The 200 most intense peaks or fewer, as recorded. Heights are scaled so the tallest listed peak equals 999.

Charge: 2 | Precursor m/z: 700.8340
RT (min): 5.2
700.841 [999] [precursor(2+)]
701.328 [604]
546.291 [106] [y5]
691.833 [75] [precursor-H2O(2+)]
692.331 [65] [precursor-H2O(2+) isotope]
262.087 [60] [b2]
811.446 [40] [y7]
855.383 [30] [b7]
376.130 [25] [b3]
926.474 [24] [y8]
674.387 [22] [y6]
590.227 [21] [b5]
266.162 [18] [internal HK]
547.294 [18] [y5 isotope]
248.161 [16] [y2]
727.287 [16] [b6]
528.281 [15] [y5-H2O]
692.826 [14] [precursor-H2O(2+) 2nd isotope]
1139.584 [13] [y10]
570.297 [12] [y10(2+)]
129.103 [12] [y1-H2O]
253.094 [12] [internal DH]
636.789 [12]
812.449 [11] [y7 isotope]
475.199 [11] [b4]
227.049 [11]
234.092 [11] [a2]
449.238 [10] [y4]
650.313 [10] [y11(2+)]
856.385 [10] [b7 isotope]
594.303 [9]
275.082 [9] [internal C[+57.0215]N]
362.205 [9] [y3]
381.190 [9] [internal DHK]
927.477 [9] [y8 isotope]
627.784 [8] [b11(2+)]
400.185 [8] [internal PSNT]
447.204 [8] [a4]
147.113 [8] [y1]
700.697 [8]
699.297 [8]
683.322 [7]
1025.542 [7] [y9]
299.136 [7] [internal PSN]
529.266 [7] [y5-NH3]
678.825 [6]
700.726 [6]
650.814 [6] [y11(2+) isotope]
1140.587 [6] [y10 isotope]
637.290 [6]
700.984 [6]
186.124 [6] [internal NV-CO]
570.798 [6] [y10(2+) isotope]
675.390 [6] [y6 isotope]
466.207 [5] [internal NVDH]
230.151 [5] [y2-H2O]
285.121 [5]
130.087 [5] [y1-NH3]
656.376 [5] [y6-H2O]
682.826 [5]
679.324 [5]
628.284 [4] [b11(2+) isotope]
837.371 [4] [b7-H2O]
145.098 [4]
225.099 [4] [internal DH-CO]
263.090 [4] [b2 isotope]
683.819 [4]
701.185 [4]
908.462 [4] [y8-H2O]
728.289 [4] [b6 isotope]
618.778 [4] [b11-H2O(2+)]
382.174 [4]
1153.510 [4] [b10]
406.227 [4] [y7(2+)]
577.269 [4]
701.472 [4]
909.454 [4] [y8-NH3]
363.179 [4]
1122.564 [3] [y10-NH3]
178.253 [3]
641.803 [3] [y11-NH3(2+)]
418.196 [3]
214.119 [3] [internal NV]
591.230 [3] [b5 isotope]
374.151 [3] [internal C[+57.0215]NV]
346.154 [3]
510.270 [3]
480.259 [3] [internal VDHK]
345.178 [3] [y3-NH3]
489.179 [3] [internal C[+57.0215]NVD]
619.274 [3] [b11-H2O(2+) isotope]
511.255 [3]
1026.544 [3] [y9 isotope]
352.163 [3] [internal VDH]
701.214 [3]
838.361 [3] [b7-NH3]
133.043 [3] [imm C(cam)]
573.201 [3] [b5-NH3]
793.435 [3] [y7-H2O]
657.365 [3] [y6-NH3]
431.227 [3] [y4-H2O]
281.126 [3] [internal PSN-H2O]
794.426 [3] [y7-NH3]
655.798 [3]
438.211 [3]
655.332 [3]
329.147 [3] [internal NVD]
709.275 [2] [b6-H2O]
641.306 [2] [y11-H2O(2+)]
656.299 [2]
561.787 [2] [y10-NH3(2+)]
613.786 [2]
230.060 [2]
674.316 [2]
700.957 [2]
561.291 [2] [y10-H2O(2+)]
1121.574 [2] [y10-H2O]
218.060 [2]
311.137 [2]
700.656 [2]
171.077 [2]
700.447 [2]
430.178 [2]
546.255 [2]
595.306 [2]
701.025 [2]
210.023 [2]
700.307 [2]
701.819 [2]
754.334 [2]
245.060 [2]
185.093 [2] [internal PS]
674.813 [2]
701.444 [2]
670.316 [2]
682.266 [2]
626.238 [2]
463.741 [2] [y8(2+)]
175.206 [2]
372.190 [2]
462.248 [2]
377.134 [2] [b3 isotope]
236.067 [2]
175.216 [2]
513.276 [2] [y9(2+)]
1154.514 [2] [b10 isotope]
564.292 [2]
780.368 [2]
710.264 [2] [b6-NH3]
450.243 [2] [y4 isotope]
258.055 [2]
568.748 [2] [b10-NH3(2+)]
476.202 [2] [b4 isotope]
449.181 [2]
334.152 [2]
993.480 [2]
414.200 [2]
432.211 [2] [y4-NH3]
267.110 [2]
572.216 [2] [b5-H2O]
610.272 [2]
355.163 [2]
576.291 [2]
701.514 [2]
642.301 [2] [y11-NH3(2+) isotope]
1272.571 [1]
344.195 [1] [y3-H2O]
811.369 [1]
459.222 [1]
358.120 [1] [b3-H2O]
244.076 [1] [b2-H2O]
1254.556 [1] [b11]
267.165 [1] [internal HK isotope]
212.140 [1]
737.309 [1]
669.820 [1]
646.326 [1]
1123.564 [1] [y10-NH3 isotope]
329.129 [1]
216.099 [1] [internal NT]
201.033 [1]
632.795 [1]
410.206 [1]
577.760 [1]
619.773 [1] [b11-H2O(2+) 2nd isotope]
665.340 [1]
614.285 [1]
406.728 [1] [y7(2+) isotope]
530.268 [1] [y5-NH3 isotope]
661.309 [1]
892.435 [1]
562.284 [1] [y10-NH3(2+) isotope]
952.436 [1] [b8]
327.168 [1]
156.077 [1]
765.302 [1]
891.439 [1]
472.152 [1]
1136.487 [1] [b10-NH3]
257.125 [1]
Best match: TC[+57.0215]NVDHKPSNTK
Assignment confidence: confident, 99%
Mods: carbamidomethylation on C2
Chemical formula: C56H93N19O21S
Mass error: +1.5 ppm
Bonds covered: 11 of 11
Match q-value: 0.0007
Neutral mass: 1399.653 Da
Stretches of unproven order: none

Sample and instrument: Derived from Homo sapiens. Enzyme: trypsin. Acquisition: HCD on Orbitrap Fusion Lumos.